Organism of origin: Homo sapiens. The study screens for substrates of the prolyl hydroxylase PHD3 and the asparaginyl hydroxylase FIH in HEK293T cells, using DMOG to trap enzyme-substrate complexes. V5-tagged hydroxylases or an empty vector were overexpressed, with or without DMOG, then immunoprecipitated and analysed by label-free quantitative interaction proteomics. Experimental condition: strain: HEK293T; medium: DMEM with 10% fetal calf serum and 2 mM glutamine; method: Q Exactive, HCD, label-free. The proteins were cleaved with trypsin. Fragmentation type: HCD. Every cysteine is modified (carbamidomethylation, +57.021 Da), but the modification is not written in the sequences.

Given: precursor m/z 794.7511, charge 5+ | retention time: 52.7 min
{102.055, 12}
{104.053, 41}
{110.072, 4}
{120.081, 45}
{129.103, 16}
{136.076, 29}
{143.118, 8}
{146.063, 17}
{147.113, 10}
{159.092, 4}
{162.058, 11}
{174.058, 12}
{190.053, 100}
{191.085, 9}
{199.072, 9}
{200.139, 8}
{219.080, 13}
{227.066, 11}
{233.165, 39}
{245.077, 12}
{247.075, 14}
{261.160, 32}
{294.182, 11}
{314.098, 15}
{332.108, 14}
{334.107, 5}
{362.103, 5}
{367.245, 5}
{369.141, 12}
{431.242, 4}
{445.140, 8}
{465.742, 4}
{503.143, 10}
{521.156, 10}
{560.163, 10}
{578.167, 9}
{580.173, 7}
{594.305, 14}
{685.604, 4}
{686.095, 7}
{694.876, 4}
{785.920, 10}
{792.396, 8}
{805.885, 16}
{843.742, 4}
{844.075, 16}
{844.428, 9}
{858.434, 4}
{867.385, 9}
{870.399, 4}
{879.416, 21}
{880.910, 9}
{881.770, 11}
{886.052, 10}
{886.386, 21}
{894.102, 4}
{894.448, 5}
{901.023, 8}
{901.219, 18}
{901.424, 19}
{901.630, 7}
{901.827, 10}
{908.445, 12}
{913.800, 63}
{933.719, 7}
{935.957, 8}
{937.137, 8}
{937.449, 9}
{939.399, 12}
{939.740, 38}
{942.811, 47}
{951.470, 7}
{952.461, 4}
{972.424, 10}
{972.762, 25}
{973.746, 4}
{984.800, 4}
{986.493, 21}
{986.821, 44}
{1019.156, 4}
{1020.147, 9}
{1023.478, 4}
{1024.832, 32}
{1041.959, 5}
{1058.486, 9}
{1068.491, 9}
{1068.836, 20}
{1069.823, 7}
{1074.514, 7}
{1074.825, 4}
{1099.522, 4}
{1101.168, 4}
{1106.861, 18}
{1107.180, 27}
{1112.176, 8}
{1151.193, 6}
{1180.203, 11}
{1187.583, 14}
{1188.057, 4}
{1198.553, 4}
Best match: [Acetyl]-M[Oxidation]EDSMDMDMSPLRPQNYLFGCELKADKDYHFK
Est. probability: 0.90
Formula: C171H257N43O56S5 | Precursor error: +0.1 ppm | Matched intensity: 58% | Bonds covered: 19 of 31 | Residues whose order the peaks leave open: E2-S4, P11-L12, R13-Q15, N16-Y17, G20-K24, D26-D28
What each peak is:
ion	m/z
b1	190.053
y22+++	913.800
y23+++	942.811
imm. F	120.081
y24+++ M+1	986.821
imm. M	104.053
int(LF-CO)	233.165
int(LF)	261.160
y25+++	1024.832
imm. Y	136.076
y14++	879.416
y24+++	986.493
y27+++	1106.861
y1-H2O	129.103
y13++	805.885
int(EDS-H2O)	314.098
y4	594.305
int(EDS)	332.108
int(MD)	247.075
int(SM)	219.080
int(ED)	245.077
imm. E	102.055
a1	162.058
y2	294.182
int(ED-H2O)	227.066
b4-H2O	503.143
b4	521.156
y1	147.113
y26+++	1068.491
int(SM-CO)	191.085
y15++	935.957
int(KA)	200.139
y17++	1074.514
int(DSM)	334.107
int(DMD)	362.103
int(PLR)	367.245
y8	1023.478
y20+++	843.742
y14-H2O++	870.399
imm. H	110.072
y7	952.461
y3	431.242